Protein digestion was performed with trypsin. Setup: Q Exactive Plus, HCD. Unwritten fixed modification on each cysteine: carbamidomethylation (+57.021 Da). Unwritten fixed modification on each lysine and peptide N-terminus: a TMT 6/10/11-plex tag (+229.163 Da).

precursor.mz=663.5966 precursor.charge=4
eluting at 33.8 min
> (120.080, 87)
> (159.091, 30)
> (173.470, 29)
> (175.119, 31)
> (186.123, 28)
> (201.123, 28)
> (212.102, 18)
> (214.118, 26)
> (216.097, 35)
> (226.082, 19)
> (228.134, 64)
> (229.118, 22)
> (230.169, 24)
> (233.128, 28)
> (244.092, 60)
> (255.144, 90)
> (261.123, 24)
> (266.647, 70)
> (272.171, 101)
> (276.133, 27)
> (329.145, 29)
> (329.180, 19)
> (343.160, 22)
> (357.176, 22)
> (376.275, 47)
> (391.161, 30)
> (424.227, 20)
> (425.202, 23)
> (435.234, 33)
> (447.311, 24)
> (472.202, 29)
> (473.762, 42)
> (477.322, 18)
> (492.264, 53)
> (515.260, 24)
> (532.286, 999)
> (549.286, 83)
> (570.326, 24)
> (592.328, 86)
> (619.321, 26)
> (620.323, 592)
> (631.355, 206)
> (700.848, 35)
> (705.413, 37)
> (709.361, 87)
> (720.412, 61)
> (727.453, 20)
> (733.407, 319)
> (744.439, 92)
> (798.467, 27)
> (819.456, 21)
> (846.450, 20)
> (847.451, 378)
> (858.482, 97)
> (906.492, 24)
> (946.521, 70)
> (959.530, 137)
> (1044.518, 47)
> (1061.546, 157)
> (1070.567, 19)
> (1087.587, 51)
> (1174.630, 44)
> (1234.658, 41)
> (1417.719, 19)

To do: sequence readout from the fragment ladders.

A precursor at m/z 663.5966 with charge 4+ means a neutral mass of 2650.357 Da.

y ions: C-terminus first, starting mass water plus a proton (19.018):
y1 175.119: +156.101 = R
y2 272.171: +97.052 = P
y3 435.234: +163.063 = Y
y4 532.286: +97.052 = P
y5 631.355: +99.069 = V
y6 744.439: +113.084 = L/I
y7 858.482: +114.043 = N
y8 959.530: +101.048 = T
y9 1087.587: +128.057 = Q
y10 1234.658: +147.071 = F
The gap from the last y ion to the whole peptide (MH+) is 1416.71, which corresponds to a stretch of undetermined residues

In the b series, reading runs from the N-terminus and begins at a proton (1.007):
b2 492.264: +491.257 = a mass that would fit D + F, or M + M, after taking off the terminal +229.16
b3 549.286: +57.022 = G
b4 620.323: +71.037 = A
b5 733.407: +113.084 = L/I
b6 847.451: +114.044 = N
b7 946.521: +99.070 = V
b8 1061.546: +115.025 = D
b9 1174.630: +113.084 = L/I
b11 1417.719: +243.089 = a mass that would fit D + Q, or E + N, or G + W

Combined: {491.257}GALNVDL{243.089}FQTNLVPYPR. These steps give only the mass of each gap. Any L could be I.

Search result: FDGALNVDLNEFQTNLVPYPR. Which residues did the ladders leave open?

The gap of 491.257 is (tmt)-FD, calculated 491.258.
The gap of 243.089 is NE, calculated 243.086.
Peptide mass: 2650.359 Da (calculated).

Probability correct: 99%
Assignments: 175.119 -> y1 | 272.171 -> y2 | 435.234 -> y3 | 532.286 -> y4 | 266.647 -> y4^2+ | 631.355 -> y5 | 744.439 -> y6 | 858.482 -> y7 | 959.530 -> y8 | 1087.587 -> y9 | 1234.658 -> y10 | 492.264 -> b2 | 549.286 -> b3 | 620.323 -> b4 | 733.407 -> b5 | 847.451 -> b6 | 946.521 -> b7 | 1061.546 -> b8 | 1174.630 -> b9 | 1417.719 -> b11 | 255.144 -> y2-NH3 | 515.260 -> y4-NH3 | 1070.567 -> y9-NH3 | 1044.518 -> b8-NH3 | 592.328 -> a4 | 705.413 -> a5 | 819.456 -> a6 | 186.123 -> int NV-CO | 201.123 -> int DL-CO | 214.118 -> int NV | 216.097 -> int TN | 226.082 -> int NE-H2O | 228.134 -> int LN | 229.118 -> int DL | 233.128 -> int PY-CO | 244.092 -> int NE | 261.123 -> int PY | 276.133 -> int FQ | 329.145 -> int NVD | 329.180 -> int TNL | 343.160 -> int DLN | 357.176 -> int LNE | 391.161 -> int NEF | 472.202 -> int DLNE | 120.080 -> imm F | 230.169 -> tag ion